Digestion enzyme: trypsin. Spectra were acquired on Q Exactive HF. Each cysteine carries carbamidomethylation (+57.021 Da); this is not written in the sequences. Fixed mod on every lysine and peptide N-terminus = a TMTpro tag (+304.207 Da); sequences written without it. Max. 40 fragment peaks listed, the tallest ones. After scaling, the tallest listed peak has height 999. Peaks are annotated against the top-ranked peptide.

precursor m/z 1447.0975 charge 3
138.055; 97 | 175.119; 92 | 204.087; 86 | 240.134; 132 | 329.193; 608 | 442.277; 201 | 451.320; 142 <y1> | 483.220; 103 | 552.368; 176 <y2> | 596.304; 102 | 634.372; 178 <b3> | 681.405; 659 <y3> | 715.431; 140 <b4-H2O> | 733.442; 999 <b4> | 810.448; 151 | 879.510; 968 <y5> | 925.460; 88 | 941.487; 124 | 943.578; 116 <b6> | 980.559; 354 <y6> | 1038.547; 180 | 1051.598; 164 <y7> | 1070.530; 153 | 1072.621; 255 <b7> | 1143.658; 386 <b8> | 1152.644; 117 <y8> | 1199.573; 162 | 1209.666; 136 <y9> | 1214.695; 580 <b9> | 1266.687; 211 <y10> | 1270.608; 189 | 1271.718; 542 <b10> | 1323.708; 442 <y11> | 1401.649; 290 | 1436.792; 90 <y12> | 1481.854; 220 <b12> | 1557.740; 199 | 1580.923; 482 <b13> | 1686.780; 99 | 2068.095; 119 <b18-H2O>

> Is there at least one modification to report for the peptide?
The answer is no.

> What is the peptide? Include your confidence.
EVTVPLEAAGPLVSDMTAILETEMTLGGGTATPTETK (99%)